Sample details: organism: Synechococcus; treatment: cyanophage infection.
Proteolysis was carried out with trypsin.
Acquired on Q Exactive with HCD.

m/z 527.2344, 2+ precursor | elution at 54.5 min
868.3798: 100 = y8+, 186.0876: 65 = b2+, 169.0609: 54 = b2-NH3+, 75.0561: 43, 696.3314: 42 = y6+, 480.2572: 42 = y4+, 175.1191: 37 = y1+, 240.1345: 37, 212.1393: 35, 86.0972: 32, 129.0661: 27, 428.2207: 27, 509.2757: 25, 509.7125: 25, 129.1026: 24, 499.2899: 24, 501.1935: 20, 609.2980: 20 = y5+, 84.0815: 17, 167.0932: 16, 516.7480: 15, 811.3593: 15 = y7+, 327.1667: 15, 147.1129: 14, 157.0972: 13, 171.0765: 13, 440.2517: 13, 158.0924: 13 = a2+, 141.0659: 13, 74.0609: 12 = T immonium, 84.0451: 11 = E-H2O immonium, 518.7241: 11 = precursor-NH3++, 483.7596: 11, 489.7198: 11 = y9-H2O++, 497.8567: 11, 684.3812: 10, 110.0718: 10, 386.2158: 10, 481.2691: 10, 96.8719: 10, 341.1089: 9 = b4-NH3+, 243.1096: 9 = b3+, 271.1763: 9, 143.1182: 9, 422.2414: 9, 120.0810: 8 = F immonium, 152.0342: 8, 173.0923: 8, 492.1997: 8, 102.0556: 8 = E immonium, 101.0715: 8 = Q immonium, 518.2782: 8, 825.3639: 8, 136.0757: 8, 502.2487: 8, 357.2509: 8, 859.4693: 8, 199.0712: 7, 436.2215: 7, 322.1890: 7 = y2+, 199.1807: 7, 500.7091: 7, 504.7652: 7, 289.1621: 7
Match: GQGDSEGTFR (0.99)
Modifications: none | Chemical formula: C42H64N14O18 | Monoisotopic mass: 1052.4523 Da | Matched intensity: 42% | Bonds covered: 7 of 9 | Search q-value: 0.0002